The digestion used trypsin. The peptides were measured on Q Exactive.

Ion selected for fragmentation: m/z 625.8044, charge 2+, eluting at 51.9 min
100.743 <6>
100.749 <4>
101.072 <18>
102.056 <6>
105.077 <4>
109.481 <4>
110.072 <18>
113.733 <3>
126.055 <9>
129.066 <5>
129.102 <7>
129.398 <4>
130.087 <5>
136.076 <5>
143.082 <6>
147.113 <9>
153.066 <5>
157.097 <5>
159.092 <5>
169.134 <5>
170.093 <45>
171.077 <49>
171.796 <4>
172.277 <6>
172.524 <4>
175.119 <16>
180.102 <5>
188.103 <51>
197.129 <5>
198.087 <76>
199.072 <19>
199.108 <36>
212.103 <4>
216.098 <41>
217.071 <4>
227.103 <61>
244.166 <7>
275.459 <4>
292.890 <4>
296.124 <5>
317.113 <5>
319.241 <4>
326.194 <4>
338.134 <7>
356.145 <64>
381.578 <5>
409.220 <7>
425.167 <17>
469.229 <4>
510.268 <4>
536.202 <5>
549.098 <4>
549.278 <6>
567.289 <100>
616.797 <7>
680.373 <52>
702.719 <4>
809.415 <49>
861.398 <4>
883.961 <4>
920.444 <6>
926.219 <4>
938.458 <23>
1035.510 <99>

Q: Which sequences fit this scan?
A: QSPEEIGTSFR
Assignment confidence: 99%
Not ruled out: none close

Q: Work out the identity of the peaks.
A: y1 at 175.119; y3 at 409.220; y4 at 510.268; y5 at 567.289; y6 at 680.373; y7 at 809.415; y8 at 938.458; y9 at 1035.510; b2 at 216.098; y5-18 at 549.278; y8-18 at 920.444; b2-18 at 198.087; b2-17 at 199.072; b3-17 at 296.124; b4-17 at 425.167; a1 at 101.072; a2 at 188.103; precursor-18^2 at 616.797; int PE-28 at 199.108; int PE at 227.103; int PEE-18 at 338.134; int PEE at 356.145; int PEEI at 469.229; imm. E at 102.056

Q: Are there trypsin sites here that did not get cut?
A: No missed cleavages.

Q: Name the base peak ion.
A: The peak at m/z 567.289 is y5: the last 5 residues (GTSFR), charge 1+.

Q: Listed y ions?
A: y1, y3, y4, y5, y6, y7, y8 and y9.